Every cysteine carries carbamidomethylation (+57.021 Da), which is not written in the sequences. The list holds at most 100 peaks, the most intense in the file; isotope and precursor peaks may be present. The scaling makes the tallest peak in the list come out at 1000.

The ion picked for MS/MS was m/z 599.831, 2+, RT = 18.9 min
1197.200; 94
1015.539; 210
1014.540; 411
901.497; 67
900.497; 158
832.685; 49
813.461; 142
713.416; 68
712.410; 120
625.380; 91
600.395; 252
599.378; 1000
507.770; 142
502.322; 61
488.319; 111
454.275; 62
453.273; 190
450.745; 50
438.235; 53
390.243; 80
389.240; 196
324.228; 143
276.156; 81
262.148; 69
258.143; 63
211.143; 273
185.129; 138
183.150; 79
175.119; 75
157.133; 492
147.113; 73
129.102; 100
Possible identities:
* AINSTSHIISR, probability 99%
Calculated mass: 1197.6466 Da
Bond coverage: 8 of 10
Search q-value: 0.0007
Observed mass: 1197.647 Da
Residues whose order the peaks leave open: A1-I2
Fragment ions: a(2) = 157.133; y(1) = 175.119; b(2) = 185.129; y(2) = 262.148; y(8)++ = 450.745; y(4) = 488.319; y(9)++ = 507.770; y(5) = 625.380; y(6) = 712.410; y(6) iso1 = 713.416; y(7) = 813.461; y(8) = 900.497; y(8) iso1 = 901.497; y(9) = 1014.540; y(9) iso1 = 1015.539

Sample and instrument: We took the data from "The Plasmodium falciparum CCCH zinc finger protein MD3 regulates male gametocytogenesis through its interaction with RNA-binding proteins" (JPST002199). Sample conditions: organism: Plasmodium falciparum. The protein sample was treated with trypsin for digestion. The data were collected using HCD fragmentation.